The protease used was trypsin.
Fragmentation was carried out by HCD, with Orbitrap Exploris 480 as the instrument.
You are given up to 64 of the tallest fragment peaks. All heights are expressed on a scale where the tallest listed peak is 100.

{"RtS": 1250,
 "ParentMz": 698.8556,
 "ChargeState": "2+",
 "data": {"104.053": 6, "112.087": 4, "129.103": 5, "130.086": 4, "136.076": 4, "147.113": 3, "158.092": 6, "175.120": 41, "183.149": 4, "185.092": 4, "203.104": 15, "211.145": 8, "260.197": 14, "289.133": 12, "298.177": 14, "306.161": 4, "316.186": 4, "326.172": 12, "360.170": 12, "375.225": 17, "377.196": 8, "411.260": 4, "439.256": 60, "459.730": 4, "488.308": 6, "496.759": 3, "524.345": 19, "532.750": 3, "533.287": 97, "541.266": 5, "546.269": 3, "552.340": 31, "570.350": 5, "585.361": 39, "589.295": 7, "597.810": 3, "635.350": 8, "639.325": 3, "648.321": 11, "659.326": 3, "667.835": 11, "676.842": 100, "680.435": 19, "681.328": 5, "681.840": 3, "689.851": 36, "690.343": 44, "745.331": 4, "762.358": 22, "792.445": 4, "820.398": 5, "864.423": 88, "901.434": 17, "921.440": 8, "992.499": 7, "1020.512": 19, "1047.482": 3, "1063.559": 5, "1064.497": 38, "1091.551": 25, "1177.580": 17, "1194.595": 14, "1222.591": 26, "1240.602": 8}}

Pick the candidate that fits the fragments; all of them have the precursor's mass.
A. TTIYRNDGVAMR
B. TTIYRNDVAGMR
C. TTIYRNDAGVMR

A
Matched b and y fragment ions: 19 for A, 16 for B and 17 for C.

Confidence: 99%
Ion assignments: 104.053 [Imm-M] | 112.087 [Imm-R-NH3] | 136.076 [Imm-Y] | 158.092 [y1-NH3] | 175.120 [y1] | 185.092 [b2-H2O] | 203.104 [b2] | 289.133 [y2-NH3] | 298.177 [b3-H2O] | 306.161 [y2] | 316.186 [b3] | 360.170 [y3-NH3] | 377.196 [y3] | 459.730 [y8^2] | 532.750 [y9-NH3^2] | 533.287 [y5] | 541.266 [y9^2] | 546.269 [b10^2] | 589.295 [y10-NH3^2] | 597.810 [y10^2] | 635.350 [b5] | 639.325 [y11-H2O^2] | 648.321 [y6] | 689.851 [precursor-H2O^2] | 690.343 [precursor-NH3^2] | 745.331 [y7-NH3] | 762.358 [y7] | 864.423 [b7] | 901.434 [y8-NH3] | 921.440 [b8] | 1020.512 [b9] | 1063.559 [a10] | 1064.497 [y9-NH3] | 1091.551 [b10] | 1177.580 [y10-NH3] | 1194.595 [y10] | 1222.591 [b11]